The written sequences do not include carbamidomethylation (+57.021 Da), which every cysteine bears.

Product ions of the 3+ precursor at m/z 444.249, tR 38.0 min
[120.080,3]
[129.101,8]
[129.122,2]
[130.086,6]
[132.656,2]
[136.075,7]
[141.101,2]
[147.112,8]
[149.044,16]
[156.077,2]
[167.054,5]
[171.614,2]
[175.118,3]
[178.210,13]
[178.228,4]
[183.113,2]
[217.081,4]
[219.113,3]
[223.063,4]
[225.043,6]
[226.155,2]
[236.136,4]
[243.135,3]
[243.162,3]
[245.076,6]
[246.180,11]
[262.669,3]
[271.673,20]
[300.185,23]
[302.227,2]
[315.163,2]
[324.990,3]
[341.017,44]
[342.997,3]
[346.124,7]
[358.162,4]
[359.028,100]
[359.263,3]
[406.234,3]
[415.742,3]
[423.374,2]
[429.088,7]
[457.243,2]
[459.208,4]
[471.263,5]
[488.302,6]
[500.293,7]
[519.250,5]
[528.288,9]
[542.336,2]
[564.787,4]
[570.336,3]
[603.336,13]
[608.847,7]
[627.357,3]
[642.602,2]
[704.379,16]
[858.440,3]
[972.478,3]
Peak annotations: 147.112 y1 +K, 246.180 y2 +V, 359.263 y3 +I, 488.302 y4 +E, 603.336 y5 +D, 704.379 y6 +T, 528.288 b3 +RK[+114.0429]E, 627.357 b4 +V, 972.478 b7 +TDE, 129.101 y1-H2O, 130.086 y1-NH3, 500.293 a3
Sequence: RK[+114.0429]EVTDEIVK
Assignment confidence: 99%
Lower-ranked matches: n/a
PTMs: a diglycine remnant of ubiquitin on K2; Theoretical neutral mass: 1329.7252 Da; Intensity explained: 20%; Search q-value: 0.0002; Protein's organism: Homo sapiens

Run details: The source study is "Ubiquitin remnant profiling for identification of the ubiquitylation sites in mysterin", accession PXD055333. The sample derives from Homo sapiens. Experimental condition: strain: HEK293T; material: cells; genotype: mysterin RING finger and ATPase mutant (H4014N/K2426A/K2775A) overexpression; extract: K-ε-GG ubiquitin remnant peptide enrichment. The peptides come from proteins digested with trypsin. Note that the data were acquired on Orbitrap Fusion Lumos with HCD fragmentation.